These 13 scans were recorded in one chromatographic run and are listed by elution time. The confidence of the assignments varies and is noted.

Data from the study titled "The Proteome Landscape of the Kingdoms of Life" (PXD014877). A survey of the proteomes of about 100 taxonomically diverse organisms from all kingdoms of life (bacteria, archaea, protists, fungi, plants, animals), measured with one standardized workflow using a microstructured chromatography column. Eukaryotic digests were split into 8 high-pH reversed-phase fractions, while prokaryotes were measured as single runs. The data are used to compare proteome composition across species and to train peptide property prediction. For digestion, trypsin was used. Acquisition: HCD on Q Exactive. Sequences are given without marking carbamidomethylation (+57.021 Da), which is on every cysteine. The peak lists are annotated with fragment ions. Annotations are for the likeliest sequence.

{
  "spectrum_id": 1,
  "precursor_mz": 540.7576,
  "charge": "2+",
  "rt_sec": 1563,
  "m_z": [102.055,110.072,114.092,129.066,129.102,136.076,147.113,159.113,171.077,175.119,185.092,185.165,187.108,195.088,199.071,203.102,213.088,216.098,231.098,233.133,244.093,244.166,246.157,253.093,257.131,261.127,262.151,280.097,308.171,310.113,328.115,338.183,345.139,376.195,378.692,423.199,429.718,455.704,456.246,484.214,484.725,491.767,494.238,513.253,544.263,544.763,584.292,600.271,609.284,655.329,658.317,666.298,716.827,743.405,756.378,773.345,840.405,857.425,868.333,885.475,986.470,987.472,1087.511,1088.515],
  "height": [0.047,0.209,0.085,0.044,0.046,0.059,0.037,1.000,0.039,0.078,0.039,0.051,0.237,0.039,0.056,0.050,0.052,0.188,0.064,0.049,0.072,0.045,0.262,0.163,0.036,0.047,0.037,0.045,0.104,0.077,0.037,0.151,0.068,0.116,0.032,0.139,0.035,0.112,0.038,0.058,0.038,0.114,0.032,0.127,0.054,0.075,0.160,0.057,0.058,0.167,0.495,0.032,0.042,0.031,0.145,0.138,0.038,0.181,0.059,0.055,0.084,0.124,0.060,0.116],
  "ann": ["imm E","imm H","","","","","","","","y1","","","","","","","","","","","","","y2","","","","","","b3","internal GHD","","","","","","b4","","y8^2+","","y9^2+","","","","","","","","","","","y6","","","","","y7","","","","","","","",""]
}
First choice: LGHDPAEDAR (prob. 95%)
Further peaks fit a co-eluting peptide: SVTNETETTAAHNSR/3 at m/z 539.92, with 187.108 b2; 262.151 y2; 376.195 y3; 513.253 y4; 584.292 y5; 655.329 y6; 756.378 y7; 857.425 y8; 986.470 y9; 1087.511 y10

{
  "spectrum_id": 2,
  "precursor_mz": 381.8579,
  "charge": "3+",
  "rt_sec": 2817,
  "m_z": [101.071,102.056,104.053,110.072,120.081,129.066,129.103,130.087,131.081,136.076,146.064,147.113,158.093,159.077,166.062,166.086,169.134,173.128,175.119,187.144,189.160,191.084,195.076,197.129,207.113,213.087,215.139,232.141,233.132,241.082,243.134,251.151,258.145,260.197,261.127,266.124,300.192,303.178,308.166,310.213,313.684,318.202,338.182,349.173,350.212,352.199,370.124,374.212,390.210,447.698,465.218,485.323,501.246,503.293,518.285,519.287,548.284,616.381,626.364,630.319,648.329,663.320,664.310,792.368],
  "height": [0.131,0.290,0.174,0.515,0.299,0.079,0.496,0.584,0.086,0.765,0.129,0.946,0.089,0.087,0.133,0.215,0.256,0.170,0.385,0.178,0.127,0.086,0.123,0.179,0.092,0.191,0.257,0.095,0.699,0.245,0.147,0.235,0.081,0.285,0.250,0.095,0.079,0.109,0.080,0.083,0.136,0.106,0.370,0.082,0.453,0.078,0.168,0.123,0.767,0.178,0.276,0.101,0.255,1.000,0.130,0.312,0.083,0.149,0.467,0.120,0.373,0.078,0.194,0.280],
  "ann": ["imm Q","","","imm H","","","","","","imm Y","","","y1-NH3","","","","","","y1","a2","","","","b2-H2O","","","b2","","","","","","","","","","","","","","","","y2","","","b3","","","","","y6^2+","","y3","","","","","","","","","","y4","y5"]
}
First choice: TLHQYYYR (prob. 98%)

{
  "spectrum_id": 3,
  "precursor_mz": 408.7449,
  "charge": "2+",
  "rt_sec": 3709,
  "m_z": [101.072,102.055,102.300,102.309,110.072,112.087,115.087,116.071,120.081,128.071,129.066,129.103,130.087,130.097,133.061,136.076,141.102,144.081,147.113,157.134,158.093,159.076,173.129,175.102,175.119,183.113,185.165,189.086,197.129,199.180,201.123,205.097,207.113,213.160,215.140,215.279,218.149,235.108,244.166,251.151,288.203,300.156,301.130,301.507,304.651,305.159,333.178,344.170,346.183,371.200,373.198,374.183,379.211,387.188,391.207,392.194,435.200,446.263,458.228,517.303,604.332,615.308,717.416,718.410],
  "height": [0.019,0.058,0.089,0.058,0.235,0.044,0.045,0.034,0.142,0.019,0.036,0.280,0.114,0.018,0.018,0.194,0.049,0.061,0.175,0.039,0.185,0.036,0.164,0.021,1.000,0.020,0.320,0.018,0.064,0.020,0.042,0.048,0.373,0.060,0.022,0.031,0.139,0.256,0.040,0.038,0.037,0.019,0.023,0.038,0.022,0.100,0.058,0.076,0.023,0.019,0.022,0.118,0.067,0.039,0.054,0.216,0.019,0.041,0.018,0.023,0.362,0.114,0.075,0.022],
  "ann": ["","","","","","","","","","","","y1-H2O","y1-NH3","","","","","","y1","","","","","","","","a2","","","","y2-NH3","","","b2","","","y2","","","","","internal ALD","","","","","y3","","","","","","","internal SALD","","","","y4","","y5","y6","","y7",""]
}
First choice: VLSALDAK (prob. 99%)

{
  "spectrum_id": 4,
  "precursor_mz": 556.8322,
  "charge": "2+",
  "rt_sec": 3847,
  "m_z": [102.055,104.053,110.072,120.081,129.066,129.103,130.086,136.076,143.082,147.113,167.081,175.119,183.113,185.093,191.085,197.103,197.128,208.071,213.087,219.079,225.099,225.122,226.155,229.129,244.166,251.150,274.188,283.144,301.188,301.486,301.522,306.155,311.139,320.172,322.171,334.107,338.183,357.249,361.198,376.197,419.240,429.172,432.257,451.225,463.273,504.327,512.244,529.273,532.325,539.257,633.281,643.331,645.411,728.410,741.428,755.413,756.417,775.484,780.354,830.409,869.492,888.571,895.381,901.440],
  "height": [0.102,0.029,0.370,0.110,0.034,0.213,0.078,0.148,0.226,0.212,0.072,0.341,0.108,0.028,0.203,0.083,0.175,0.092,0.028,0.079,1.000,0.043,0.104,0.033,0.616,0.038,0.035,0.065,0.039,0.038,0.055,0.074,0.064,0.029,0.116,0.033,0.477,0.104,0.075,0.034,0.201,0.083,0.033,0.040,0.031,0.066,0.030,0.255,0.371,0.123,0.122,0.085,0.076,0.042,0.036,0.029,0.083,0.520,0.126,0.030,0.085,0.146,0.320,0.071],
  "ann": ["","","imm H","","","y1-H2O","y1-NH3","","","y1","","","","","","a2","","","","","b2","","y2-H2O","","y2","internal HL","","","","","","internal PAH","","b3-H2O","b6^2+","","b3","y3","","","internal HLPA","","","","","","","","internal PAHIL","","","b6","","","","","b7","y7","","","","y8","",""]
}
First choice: SHLPAHILPK (prob. 85%)

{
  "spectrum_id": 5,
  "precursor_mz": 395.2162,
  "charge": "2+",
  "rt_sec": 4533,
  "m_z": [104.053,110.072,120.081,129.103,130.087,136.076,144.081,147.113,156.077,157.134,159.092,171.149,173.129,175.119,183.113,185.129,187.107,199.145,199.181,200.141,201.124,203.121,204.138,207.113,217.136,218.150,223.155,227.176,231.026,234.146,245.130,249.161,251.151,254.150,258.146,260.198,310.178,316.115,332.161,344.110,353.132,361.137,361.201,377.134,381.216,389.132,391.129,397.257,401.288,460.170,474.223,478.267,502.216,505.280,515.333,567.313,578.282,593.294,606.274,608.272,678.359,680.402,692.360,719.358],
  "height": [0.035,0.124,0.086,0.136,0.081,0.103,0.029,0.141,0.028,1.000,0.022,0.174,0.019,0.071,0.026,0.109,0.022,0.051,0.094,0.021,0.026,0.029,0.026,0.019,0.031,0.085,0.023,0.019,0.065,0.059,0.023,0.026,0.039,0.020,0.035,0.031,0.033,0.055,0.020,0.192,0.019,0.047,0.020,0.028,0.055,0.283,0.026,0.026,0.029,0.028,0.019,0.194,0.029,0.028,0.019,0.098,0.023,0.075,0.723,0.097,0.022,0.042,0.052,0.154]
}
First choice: no reliable match

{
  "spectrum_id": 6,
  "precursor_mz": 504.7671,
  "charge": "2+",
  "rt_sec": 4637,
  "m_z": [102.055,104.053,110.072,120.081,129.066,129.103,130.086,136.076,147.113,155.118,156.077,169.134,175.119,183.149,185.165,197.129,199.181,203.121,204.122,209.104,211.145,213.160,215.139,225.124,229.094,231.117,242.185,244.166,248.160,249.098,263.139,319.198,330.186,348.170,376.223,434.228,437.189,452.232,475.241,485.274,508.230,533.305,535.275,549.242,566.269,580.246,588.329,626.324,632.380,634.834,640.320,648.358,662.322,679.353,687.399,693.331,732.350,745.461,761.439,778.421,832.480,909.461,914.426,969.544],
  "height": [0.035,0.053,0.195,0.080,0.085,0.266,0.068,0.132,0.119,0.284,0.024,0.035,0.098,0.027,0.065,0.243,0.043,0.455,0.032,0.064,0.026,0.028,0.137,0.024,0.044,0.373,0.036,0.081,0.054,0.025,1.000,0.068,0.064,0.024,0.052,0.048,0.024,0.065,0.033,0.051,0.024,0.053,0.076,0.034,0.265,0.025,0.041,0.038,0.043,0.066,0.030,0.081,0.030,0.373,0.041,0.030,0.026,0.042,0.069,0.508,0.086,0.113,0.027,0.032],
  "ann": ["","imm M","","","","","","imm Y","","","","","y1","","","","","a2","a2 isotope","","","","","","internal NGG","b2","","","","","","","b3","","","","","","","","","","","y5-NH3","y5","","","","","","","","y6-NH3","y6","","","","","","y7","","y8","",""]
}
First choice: VMVLNGGYR (prob. 95%)

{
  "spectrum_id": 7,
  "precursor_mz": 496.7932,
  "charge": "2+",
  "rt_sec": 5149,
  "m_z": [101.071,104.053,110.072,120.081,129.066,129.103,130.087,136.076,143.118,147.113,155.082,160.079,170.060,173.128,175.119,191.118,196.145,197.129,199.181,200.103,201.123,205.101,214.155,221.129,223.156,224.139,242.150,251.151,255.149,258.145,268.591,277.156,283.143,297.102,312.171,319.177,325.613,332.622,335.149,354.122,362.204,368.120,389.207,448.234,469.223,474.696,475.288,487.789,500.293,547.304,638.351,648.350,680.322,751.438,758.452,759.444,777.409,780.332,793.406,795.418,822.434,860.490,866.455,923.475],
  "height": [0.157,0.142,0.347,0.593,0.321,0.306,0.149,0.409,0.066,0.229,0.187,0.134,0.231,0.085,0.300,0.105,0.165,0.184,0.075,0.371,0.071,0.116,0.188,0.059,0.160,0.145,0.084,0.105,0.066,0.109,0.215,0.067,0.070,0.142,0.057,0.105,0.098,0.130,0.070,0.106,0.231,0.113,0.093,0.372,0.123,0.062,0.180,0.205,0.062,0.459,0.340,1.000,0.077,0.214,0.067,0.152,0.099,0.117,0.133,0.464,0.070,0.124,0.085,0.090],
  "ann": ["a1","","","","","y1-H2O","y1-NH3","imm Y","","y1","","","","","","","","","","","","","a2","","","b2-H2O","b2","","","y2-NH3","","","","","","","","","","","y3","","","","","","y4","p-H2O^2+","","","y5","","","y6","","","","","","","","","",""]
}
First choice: QLIYLSQK (prob. 90%)
Further peaks fit a co-eluting peptide: AGAFTVICR/2 at m/z 497.76, with 129.066 b2; 175.119 y1; 200.103 b3; 335.149 y2; 448.234 y3; 547.304 y4; 648.350 y5; 795.418 y6; 866.455 y7; 923.475 y8

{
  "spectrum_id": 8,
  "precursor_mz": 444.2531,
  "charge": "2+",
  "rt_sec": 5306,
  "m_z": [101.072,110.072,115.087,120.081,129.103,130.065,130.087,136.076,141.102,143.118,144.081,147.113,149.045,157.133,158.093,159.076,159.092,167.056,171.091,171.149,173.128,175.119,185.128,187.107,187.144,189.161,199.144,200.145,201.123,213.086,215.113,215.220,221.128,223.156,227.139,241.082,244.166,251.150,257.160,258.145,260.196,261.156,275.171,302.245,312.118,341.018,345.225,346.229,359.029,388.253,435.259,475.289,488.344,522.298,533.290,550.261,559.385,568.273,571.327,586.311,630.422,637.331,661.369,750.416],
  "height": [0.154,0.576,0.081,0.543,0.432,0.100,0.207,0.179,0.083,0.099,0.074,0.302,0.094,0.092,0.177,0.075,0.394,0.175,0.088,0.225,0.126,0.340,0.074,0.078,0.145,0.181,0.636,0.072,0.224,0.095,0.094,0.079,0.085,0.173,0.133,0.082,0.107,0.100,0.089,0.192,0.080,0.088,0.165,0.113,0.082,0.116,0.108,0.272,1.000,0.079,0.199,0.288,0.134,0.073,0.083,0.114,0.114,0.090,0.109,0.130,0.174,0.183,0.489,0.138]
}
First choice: no confident match

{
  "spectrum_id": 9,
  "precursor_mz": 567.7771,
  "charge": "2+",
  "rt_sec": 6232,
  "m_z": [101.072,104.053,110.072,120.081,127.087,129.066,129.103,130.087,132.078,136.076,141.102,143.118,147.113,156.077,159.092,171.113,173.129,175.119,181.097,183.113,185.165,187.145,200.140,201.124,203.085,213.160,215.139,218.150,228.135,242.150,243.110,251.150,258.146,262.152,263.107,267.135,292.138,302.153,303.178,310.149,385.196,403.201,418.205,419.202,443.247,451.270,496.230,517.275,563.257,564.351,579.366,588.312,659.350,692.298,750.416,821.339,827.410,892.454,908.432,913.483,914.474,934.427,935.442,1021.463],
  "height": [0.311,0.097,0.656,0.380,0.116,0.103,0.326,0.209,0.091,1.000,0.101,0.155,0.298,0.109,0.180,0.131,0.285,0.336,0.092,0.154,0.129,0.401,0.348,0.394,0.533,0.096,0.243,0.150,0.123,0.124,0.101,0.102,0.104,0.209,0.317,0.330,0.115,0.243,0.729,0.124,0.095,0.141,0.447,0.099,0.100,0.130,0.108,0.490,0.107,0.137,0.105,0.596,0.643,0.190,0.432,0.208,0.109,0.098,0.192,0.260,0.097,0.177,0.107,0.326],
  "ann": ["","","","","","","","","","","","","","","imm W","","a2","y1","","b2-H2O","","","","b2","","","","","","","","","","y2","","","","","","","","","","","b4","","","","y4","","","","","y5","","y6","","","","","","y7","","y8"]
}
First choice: ISLEEWDSR (prob. 95%)

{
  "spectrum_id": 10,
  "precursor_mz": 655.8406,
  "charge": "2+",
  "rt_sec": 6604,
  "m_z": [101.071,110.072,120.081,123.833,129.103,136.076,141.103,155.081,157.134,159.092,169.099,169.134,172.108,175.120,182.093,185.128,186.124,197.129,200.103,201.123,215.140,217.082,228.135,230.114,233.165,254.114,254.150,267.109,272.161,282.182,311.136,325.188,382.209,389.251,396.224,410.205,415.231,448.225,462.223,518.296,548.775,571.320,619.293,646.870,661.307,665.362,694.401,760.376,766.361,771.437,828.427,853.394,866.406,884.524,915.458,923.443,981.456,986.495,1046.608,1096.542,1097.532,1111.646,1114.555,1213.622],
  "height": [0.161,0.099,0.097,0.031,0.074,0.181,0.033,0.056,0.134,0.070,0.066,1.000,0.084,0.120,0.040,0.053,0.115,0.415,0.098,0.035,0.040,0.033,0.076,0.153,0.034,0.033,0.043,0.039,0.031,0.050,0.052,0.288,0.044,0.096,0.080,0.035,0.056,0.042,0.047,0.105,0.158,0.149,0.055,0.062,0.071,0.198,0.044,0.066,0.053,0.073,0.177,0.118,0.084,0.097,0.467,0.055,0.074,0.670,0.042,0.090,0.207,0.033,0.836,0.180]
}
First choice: not identified

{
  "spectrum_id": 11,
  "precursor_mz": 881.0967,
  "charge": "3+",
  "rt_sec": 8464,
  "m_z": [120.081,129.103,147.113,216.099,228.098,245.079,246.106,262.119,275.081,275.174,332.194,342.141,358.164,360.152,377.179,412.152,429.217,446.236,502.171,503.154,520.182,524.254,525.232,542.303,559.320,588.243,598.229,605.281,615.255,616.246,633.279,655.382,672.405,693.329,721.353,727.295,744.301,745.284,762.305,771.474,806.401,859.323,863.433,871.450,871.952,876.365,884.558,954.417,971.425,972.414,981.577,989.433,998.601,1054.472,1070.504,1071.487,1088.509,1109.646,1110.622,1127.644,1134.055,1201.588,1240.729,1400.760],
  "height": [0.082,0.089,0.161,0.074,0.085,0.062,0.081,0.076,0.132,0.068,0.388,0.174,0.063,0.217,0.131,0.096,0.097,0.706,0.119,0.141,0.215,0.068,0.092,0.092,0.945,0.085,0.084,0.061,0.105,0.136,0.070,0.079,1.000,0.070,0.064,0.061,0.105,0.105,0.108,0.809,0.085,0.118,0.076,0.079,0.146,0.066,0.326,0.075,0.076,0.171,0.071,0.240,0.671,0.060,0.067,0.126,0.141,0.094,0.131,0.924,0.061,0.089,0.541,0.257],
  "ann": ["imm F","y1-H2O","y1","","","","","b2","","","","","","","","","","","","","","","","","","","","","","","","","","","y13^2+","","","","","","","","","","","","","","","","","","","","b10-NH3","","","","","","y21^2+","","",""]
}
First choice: FNIDGSAERPLPPPDVDYPLDGEK (prob. 45%)
Further peaks fit a co-eluting peptide: SGTNCLENLVILNGQK/2 at m/z 880.45, with 275.174 y2; 332.194 y3; 360.152 b4; 446.236 y4; 520.182 b5; 559.320 y5; 672.405 y6; 762.305 b7; 771.474 y7; 884.558 y8; 989.433 b9; 998.601 y9; 1088.509 b10; 1127.644 y10; 1201.588 b11; 1240.729 y11; 1400.760 y12

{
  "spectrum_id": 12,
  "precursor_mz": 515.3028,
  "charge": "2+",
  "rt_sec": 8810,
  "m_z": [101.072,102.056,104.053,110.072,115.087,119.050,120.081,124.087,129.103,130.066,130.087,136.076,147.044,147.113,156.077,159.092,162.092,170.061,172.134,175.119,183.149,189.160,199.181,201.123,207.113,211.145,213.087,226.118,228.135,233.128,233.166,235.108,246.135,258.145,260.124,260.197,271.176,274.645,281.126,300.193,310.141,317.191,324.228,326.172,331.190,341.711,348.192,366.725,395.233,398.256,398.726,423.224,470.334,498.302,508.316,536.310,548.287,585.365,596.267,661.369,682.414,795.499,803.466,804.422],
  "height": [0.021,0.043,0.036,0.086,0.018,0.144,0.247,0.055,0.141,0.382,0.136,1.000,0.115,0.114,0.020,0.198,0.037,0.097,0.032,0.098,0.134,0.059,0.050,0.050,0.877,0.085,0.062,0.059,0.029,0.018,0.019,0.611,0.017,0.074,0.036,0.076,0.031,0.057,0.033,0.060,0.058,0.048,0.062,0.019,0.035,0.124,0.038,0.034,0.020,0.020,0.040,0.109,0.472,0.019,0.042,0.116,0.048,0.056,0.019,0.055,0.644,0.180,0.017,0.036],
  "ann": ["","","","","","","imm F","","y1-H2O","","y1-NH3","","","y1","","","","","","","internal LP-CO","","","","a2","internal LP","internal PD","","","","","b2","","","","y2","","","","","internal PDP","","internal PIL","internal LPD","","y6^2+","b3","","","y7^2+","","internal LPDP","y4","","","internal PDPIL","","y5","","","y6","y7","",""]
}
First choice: SFLPDPILK (prob. 90%)

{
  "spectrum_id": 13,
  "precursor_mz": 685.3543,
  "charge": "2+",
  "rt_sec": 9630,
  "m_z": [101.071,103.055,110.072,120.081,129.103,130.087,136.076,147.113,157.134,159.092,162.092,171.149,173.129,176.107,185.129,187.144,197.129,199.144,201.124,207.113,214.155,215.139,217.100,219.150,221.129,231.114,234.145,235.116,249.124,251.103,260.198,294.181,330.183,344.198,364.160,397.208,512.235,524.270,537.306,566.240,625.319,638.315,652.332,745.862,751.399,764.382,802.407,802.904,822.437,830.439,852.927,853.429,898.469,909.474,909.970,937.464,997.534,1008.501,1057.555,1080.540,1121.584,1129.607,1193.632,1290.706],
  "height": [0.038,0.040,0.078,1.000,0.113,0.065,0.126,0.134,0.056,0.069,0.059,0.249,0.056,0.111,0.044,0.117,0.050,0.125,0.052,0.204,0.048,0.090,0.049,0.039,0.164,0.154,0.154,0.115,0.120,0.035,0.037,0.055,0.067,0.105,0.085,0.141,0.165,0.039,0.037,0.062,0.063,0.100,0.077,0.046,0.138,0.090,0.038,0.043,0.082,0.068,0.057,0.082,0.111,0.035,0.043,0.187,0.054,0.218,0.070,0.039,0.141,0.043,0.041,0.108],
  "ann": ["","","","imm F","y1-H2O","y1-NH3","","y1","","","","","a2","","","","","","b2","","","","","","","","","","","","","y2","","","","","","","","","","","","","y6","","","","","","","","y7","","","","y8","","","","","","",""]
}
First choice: LSDGVFNKNTFK (prob. 35%); GEIPDLNDILDR (prob. 10%)
Another sequence also explains some of the peaks.